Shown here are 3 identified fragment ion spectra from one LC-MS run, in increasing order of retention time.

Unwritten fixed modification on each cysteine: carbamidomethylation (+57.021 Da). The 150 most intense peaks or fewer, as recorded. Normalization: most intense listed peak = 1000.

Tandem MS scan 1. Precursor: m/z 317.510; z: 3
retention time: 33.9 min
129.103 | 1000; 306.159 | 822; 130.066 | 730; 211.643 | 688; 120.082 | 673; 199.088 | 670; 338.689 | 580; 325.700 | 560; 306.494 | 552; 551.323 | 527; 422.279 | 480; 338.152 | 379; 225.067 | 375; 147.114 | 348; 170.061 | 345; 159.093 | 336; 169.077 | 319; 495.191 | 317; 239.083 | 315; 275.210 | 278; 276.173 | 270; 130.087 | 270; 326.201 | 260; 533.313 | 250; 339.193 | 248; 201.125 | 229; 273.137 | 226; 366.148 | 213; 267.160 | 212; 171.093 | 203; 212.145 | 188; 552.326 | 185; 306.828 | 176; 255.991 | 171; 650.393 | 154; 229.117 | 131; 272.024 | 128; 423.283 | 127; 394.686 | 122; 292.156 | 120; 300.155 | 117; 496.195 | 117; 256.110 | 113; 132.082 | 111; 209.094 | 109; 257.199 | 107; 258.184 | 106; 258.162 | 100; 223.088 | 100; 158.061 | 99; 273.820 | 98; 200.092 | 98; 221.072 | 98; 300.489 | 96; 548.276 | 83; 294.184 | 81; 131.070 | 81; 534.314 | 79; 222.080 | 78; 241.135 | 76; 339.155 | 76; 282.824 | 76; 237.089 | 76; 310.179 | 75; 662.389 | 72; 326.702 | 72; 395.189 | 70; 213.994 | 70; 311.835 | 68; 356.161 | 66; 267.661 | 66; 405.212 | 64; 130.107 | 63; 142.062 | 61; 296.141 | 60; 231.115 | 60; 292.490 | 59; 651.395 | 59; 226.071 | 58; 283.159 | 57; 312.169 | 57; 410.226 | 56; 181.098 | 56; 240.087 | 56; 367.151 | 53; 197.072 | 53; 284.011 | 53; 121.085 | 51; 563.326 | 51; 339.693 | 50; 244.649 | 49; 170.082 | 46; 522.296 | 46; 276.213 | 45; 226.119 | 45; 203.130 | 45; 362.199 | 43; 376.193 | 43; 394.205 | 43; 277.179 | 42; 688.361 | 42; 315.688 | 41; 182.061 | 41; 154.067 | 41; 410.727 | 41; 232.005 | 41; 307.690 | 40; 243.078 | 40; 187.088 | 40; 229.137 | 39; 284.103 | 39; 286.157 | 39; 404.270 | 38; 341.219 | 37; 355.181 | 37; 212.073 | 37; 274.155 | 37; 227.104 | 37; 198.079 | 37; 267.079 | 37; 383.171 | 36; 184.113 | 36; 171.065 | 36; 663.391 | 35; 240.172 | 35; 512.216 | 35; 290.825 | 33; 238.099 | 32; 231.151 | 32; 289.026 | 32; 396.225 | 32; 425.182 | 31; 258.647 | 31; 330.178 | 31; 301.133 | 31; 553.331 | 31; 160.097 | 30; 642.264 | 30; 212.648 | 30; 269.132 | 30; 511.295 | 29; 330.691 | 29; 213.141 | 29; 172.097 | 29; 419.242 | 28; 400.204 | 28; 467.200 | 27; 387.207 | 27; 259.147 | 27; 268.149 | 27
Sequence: NWVEFKK [very strong]
Matched peaks:
120.08 Imm-F
121.09 Imm-F 13C
129.10 y1-H2O
130.09 y1-NH3
130.11 y1-H2O 13C
147.11 y1
159.09 Imm-W
160.10 Imm-W 13C
203.13 y3-NH3 2+
211.64 y3 2+
212.15 y3 2+ 13C
212.65 y3 2+ 13C2
257.20 y2-H2O
258.18 y2-NH3
267.16 y4-H2O 2+
267.66 y4-H2O 2+ 13C
273.14 a2
275.21 y2
276.21 y2 13C
284.10 b2-NH3
301.13 b2
311.84 p-NH3 3+
312.17 p-NH3 3+ 13C
325.70 y5 2+
326.20 y5 2+ 13C
326.70 y5 2+ 13C2
376.19 int(VEF)
383.17 b3-NH3
400.20 b3
404.27 y3-H2O
410.23 y6-NH3 2+
410.73 y6-NH3 2+ 13C
422.28 y3
423.28 y3 13C
512.22 b4-NH3
533.31 y4-H2O
534.31 y4-H2O 13C
551.32 y4
552.33 y4 13C
553.33 y4 13C2
650.39 y5
651.40 y5 13C

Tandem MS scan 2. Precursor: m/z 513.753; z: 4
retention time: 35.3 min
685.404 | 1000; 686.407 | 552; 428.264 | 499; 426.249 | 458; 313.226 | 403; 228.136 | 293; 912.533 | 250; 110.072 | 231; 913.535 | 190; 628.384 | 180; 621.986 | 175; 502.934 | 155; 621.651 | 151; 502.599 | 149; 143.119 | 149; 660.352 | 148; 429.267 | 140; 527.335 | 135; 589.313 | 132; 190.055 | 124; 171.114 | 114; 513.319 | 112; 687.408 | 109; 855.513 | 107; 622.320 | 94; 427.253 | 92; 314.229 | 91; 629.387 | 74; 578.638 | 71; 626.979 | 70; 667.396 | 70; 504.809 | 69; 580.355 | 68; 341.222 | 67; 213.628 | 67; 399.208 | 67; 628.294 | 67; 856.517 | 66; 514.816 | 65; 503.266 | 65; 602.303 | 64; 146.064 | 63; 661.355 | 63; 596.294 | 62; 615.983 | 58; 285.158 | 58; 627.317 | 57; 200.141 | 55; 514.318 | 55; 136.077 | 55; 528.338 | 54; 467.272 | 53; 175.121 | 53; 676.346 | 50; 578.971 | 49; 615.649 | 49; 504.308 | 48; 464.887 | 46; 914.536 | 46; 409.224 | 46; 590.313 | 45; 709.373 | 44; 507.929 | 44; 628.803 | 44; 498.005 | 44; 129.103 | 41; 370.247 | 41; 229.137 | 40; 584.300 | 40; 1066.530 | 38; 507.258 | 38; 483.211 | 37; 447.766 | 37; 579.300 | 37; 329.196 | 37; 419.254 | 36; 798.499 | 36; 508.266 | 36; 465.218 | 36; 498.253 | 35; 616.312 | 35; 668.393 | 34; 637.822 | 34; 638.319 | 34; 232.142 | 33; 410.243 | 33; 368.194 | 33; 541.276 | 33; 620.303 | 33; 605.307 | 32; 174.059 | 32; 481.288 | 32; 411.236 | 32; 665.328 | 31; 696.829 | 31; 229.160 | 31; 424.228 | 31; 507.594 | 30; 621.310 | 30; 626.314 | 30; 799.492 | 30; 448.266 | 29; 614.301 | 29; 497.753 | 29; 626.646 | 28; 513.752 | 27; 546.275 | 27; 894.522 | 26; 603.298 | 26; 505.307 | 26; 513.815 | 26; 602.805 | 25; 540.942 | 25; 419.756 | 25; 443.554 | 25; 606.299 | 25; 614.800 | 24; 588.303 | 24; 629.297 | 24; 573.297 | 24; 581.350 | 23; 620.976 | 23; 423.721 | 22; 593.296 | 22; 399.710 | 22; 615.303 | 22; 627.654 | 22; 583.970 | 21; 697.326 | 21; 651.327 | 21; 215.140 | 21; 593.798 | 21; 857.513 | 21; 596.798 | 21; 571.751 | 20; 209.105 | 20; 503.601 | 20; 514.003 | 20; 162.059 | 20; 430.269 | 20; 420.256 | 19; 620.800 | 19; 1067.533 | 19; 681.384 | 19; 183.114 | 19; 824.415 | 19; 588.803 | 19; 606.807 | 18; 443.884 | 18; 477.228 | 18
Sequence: (ac)-M(ox)ELDHRTSGGLHAYPGPR [very strong]
Matched peaks:
110.07 Imm-H
136.08 Imm-Y
162.06 a1
175.12 y1
190.06 b1
213.63 y4 2+
228.14 int(GGL)
229.14 int(GGL) 13C
329.20 y3
399.21 y7 2+
399.71 y7 2+ 13C
409.22 y4-NH3
426.25 y4
427.25 y4 13C
464.89 b12 3+
465.22 b12 3+ 13C
483.21 b4-CH4SO
497.75 p-CH4SO 4+
498.01 p-CH4SO 4+ 13C
498.25 p-CH4SO 4+ 13C2
502.60 y14 3+
502.93 y14 3+ 13C
503.27 y14 3+ 13C2
503.60 y14 3+ 13C3
513.75 p 4+
514.00 p 4+ 13C
540.94 y15 3+
541.28 y15 3+ 13C
571.75 b10 2+
578.64 y16 3+
578.97 y16 3+ 13C
579.30 y16 3+ 13C2
589.31 y5
590.31 y5 13C
621.65 y17 3+
621.99 y17 3+ 13C
622.32 y17 3+ 13C2
628.29 b11 2+
660.35 y6
661.36 y6 13C
676.35 y13-NH3 2+
696.83 b12 2+
697.33 b12 2+ 13C

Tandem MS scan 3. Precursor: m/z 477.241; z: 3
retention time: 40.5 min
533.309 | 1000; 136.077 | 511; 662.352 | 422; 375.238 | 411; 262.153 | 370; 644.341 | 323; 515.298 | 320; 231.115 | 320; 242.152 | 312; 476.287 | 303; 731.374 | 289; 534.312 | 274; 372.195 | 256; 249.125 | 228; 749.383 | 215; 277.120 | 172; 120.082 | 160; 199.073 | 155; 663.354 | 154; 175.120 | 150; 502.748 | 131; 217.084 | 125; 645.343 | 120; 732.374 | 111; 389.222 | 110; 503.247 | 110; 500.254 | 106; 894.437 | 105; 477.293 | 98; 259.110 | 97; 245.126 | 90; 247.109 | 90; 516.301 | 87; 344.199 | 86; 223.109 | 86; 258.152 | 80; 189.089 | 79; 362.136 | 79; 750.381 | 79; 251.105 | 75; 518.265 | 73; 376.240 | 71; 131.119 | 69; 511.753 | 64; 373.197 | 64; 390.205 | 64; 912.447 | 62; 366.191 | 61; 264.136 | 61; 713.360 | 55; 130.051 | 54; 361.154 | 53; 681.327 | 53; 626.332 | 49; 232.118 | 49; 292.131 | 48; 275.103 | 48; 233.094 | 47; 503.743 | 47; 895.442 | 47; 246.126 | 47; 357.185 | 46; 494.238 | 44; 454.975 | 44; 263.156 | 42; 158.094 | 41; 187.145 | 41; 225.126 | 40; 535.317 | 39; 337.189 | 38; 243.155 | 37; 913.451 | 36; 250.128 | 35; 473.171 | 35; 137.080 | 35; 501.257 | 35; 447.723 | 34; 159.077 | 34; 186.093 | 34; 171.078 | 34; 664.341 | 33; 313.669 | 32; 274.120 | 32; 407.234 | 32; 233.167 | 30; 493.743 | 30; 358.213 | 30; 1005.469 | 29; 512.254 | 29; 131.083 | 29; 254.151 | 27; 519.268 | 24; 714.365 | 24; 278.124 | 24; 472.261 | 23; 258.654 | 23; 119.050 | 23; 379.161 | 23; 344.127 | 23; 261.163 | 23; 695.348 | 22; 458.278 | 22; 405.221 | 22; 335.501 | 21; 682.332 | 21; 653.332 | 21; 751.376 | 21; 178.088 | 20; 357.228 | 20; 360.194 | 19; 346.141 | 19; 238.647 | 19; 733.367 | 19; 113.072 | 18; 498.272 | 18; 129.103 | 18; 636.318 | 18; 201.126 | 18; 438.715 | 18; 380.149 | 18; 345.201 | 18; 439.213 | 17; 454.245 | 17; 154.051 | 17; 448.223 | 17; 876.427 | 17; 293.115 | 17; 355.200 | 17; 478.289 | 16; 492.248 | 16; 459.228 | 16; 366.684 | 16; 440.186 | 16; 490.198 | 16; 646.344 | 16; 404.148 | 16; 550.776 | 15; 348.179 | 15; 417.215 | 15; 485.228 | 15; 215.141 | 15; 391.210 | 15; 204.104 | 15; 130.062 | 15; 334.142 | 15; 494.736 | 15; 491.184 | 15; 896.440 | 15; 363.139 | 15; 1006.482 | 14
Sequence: EFLQYSEGTLSR [very strong]
Matched peaks:
120.08 Imm-F
131.08 int(GT-CO)
136.08 Imm-Y
137.08 Imm-Y 13C
158.09 y1-NH3
159.08 int(GT)
175.12 y1
187.15 int(TL-CO)
189.09 int(SE-CO)
199.07 int(SE-H2O)
201.13 int(LS)
215.14 int(TL)
217.08 int(SE)
223.11 int(YS-CO)
233.09 int(YS-H2O)
233.17 int(FL-CO)
238.65 y4 2+
242.15 int(LQ)
243.16 int(LQ) 13C
245.13 y2-NH3
249.13 a2
250.13 a2 13C
251.11 int(YS)
258.15 y5-H2O 2+
258.65 y5-H2O 2+ 13C
259.11 b2-H2O
261.16 int(FL)
262.15 y2
263.16 y2 13C
264.14 int(QY-CO)
277.12 b2
278.12 b2 13C
292.13 int(QY)
357.23 y3-H2O
358.21 y3-NH3
361.15 int(QYS-H2O)
362.14 int(YSE-H2O)
363.14 int(YSE-H2O) 13C
366.19 y7-H2O 2+
366.68 y7-NH3 2+
372.20 b3-H2O
373.20 b3-H2O 13C
375.24 y3
376.24 y3 13C
379.16 int(QYS)
380.15 int(YSE)
389.22 int(FLQ)
390.21 b3
391.21 b3 13C
447.72 y8-H2O 2+
448.22 y8-H2O 2+ 13C
458.28 y4-H2O
492.25 int(LQYS)
500.25 b4-H2O
501.26 b4-H2O 13C
511.75 y9-H2O 2+
512.25 y9-H2O 2+ 13C
515.30 y5-H2O
516.30 y5-H2O 13C
518.27 b4
519.27 b4 13C
533.31 y5
534.31 y5 13C
535.32 y5 13C2
644.34 y6-H2O
645.34 y6-H2O 13C
646.34 y6-H2O 13C2
653.33 a5
662.35 y6
663.35 y6 13C
681.33 b5
682.33 b5 13C
731.37 y7-H2O
732.37 y7-H2O 13C
749.38 y7
750.38 y7 13C
894.44 y8-H2O
895.44 y8-H2O 13C
896.44 y8-H2O 13C2
912.45 y8
913.45 y8 13C

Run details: The sample originates from Homo sapiens. Proteins were subjected to digestion with trypsin. Fragmentation was carried out by HCD.